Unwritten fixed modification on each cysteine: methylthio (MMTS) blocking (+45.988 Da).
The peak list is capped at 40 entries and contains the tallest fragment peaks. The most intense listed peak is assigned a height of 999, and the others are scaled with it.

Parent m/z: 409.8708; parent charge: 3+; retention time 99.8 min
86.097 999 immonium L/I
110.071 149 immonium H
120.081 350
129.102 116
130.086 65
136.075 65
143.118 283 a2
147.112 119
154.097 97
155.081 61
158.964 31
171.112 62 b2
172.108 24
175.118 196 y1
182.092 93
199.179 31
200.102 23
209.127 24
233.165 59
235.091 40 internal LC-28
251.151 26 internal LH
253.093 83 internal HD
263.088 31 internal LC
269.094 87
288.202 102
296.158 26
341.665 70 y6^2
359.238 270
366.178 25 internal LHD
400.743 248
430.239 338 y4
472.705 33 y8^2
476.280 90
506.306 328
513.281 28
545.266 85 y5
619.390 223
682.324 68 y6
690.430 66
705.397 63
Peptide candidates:
1. GLLCLHDPASR | 99%
Monoisotopic mass: 1226.5900 Da
Precursor mass error: +0.5 ppm
Bonds covered: 6 of 10
From protein: Serine/threonine-protein kinase ENV7 (ENV7, Q12003)
Organism: Saccharomyces cerevisiae

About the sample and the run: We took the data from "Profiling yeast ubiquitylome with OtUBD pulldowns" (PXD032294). The sample was obtained from Saccharomyces cerevisiae. The peptides come from proteins digested with trypsin. Instrument: Q Exactive.